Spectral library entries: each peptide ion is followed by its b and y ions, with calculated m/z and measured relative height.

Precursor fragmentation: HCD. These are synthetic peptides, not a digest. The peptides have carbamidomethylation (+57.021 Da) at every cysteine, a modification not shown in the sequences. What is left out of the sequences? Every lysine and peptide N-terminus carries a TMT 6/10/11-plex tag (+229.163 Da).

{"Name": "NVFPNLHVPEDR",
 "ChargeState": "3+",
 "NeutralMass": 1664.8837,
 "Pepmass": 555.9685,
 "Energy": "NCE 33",
 "m_z": [175.119, 290.146, 344.213, 376.688, 419.188, 433.230, 443.282, 516.241, 526.298, 538.778, 575.832, 590.350, 615.310, 688.880, 746.393, 752.369, 801.446, 865.453, 914.530, 979.496, 1076.548],
 "abundance": [19, 20, 7, 15, 2, 2, 21, 100, 45, 5, 12, 43, 40, 2, 2, 24, 34, 3, 37, 2, 2],
 "annotation": ["y1+", "y2+", "b1+", "y6++", "y3+", "y7++", "b2+", "y4+", "b7++", "y9++", "b8++", "b3+", "y5+", "b10++", "b11++", "y6+", "b5+", "y7+", "b6+", "y8+", "y9+"]}

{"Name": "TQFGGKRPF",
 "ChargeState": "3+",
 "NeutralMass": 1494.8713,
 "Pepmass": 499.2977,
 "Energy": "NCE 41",
 "m_z": [166.086, 263.139, 331.218, 417.263, 419.240, 445.774, 459.276, 519.308, 539.326, 583.338, 606.345, 663.366, 720.388, 890.541, 1037.609],
 "abundance": [8, 75, 45, 9, 9, 12, 100, 14, 46, 24, 22, 17, 17, 21, 24],
 "annotation": ["y1+", "y2+", "b1+", "y5++", "y3+", "y6++", "b2+", "y7++", "b6++", "y8++", "b3+", "b4+", "b5+", "y6+", "y7+"]}

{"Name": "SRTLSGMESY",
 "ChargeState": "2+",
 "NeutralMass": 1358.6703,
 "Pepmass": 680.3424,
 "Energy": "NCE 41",
 "m_z": [182.081, 269.113, 317.202, 387.737, 416.248, 473.303, 481.768, 546.289, 589.805, 687.435, 774.467, 831.489, 962.529, 1091.572],
 "abundance": [100, 44, 8, 7, 39, 10, 23, 36, 11, 5, 7, 55, 20, 15],
 "annotation": ["y1+", "y2+", "b1+", "b5++", "b6++", "b2+", "b7++", "b8++", "b9++", "b4+", "b5+", "b6+", "b7+", "b8+"]}

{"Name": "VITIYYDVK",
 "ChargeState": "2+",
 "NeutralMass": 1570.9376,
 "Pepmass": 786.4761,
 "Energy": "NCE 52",
 "m_z": [329.239, 376.276, 442.323, 475.344, 543.370, 590.371, 656.454, 753.434],
 "abundance": [100, 20, 38, 15, 27, 3, 3, 1],
 "annotation": ["b1+", "y1+", "b2+", "y2+", "b3+", "y3+", "b4+", "y4+"]}

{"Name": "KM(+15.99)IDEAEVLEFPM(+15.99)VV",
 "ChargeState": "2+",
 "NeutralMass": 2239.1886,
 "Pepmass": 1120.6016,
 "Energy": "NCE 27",
 "m_z": [364.190, 461.243, 587.428, 608.311, 646.352, 695.886, 737.354, 752.428, 816.950, 847.548, 850.438, 890.484, 939.010, 962.575, 1012.528, 1062.062, 1091.617, 1162.654, 1291.697, 1390.765, 1503.849, 1632.892, 1779.960],
 "abundance": [3, 100, 1, 24, 4, 12, 1, 15, 66, 1, 3, 57, 5, 5, 15, 12, 2, 2, 4, 7, 8, 11, 11],
 "annotation": ["y3+", "y4+", "b1+", "y5+", "b7++", "b8++", "y6+", "b9++", "b10++", "b3+", "y7+", "b11++", "b12++", "b4+", "b13++", "b14++", "b5+", "b6+", "b7+", "b8+", "b9+", "b10+", "b11+"]}

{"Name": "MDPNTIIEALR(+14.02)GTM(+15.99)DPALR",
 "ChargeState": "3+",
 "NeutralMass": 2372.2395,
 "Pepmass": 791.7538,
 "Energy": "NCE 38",
 "m_z": [175.119, 288.203, 361.211, 456.293, 476.238, 615.835, 687.333, 749.418, 788.381, 876.424, 900.985, 901.465, 949.512, 959.484, 1014.549, 1143.592, 1214.629, 1327.713],
 "abundance": [12, 1, 5, 100, 36, 1, 2, 3, 6, 1, 2, 5, 4, 13, 2, 3, 2, 1],
 "annotation": ["y1+", "y2+", "b1+", "y4+", "b2+", "y11++", "b4+", "b11++", "b5+", "y8+", "y16++", "b6+", "y17++", "b15++", "b7+", "b8+", "b9+", "b10+"]}

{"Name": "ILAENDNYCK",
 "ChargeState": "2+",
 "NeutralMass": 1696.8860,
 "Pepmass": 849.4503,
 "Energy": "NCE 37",
 "m_z": [343.254, 376.276, 456.338, 527.375, 536.306, 656.418, 699.370, 770.461, 813.413, 885.488, 928.440, 999.531, 1042.483, 1162.594, 1171.525, 1242.562, 1322.625, 1355.646],
 "abundance": [100, 38, 61, 37, 39, 26, 19, 8, 44, 34, 13, 21, 22, 9, 16, 21, 3, 28],
 "annotation": ["b1+", "y1+", "b2+", "b3+", "y2+", "b4+", "y3+", "b5+", "y4+", "b6+", "y5+", "b7+", "y6+", "b8+", "y7+", "y8+", "b9+", "y9+"]}

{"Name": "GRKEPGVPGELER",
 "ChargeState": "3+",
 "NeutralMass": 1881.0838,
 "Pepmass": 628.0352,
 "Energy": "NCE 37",
 "m_z": [175.119, 304.162, 400.779, 417.246, 443.293, 465.300, 542.337, 591.872, 668.909, 700.362, 720.406, 733.430, 789.972, 854.493, 953.505],
 "abundance": [100, 7, 5, 25, 10, 60, 17, 16, 6, 29, 8, 54, 16, 68, 53],
 "annotation": ["y1+", "y2+", "b3++", "y3+", "b2+", "b4++", "b6++", "b7++", "b9++", "y6+", "y11++", "b10++", "b11++", "b12++", "y9+"]}

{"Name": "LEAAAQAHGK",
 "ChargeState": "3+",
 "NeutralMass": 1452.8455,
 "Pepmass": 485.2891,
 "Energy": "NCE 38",
 "m_z": [285.682, 321.200, 343.254, 376.276, 420.748, 433.297, 472.297, 491.785, 511.285, 539.796, 543.334, 556.307, 570.356, 614.371, 641.393, 685.408, 769.452, 813.467, 840.489, 884.504, 911.526],
 "abundance": [51, 6, 6, 24, 3, 100, 13, 2, 2, 2, 25, 3, 33, 51, 16, 37, 2, 24, 3, 12, 1],
 "annotation": ["y3++", "y4++", "b1+", "y1+", "y6++", "y2+", "b2+", "y8++", "b8++", "b9++", "b3+", "y9++", "y3+", "b4+", "y4+", "b5+", "y5+", "b6+", "y6+", "b7+", "y7+"]}

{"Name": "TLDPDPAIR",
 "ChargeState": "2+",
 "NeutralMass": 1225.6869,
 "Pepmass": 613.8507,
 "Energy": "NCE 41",
 "m_z": [175.119, 288.203, 331.218, 444.302, 456.293, 559.329, 668.373, 771.409, 939.498],
 "abundance": [16, 2, 10, 6, 100, 38, 10, 19, 1],
 "annotation": ["y1+", "y2+", "b1+", "b2+", "y4+", "b3+", "y6+", "b5+", "b7+"]}

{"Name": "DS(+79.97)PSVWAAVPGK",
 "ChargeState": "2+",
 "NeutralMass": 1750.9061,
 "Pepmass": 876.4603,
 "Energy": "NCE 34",
 "m_z": [345.197, 376.276, 433.297, 512.195, 530.350, 629.418, 700.456, 771.493, 795.349, 957.572, 981.428, 1052.465, 1056.640, 1123.502, 1222.571, 1240.725],
 "abundance": [24, 18, 3, 11, 100, 11, 7, 8, 2, 7, 2, 2, 1, 3, 2, 5],
 "annotation": ["b1+", "y1+", "y2+", "b2+", "y3+", "y4+", "y5+", "y6+", "b5+", "y7+", "b6+", "b7+", "y8+", "b8+", "b9+", "y10+"]}

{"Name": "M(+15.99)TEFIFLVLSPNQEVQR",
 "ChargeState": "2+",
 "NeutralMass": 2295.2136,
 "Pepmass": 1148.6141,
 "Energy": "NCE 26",
 "m_z": [175.119, 377.206, 402.246, 478.253, 607.296, 754.364, 867.448, 870.443, 957.475, 1014.517, 1070.559, 1127.601, 1169.627, 1226.669, 1282.711, 1339.753, 1426.785, 1429.780, 1542.864, 1689.932],
 "abundance": [15, 25, 14, 10, 23, 26, 49, 75, 100, 35, 77, 45, 39, 44, 21, 31, 17, 27, 10, 9],
 "annotation": ["y1+", "b1+", "y3+", "b2+", "b3+", "b4+", "b5+", "y7+", "y8+", "b6+", "y9+", "b7+", "y10+", "b8+", "y11+", "b9+", "b10+", "y12+", "y13+", "y14+"]}